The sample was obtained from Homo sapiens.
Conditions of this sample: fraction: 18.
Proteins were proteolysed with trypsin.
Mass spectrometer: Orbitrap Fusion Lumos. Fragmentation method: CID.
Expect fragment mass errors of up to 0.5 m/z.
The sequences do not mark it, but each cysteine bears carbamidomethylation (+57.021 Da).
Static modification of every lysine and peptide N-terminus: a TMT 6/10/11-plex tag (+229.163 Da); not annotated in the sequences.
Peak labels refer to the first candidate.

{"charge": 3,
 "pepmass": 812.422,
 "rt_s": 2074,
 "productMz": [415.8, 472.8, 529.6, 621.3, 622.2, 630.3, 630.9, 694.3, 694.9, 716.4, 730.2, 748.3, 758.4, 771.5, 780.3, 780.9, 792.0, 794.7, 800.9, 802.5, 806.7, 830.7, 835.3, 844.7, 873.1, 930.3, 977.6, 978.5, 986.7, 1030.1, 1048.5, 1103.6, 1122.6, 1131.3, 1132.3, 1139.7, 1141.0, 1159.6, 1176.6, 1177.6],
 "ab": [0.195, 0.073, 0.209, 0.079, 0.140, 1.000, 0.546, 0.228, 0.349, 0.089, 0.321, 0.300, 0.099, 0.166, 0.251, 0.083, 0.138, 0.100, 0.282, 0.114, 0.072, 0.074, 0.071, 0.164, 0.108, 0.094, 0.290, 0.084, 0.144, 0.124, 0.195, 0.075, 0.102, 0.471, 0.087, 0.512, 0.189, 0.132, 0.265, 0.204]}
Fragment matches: 748.3: y7 | 977.6: y9 +TQ | 1048.5: y10 +A | 1176.6: y11 +Q | 830.7: b3 +NKE | 415.8: b3++ | 529.6: b5++ +IN | 630.3: b7++ +SD | 730.2: b9++ +QA | 780.3: b10++ +T | 844.7: b11++ +Q | 873.1: b12++ +G | 930.3: b13++ +N | 986.7: b14++ +I | 1030.1: b15++ +S | 1131.3: b17++ +SD | 1159.6: y11-NH3 | 771.5: b10-H2O++ | 835.3: b11-H2O++ | 802.5: a3 | 806.7: parent-H2O+++ | 978.5: y9 13C | 1177.6: y11 13C
Top hit: NKEINSDQATQGNISSDR, high
Modified residues: only the fixed ones
Molecular formula: C93[13C]8H169N29[15N]2O38
Backbone bonds with an ion: 12 of 17
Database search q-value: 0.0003
Protein match: Sister chromatid cohesion protein PDS5 homolog A (PDS5A, Q29RF7)
Location: 1218-1235
Order not shown by the fragments: N1-E3, I4-N5, S6-D7, S16-D17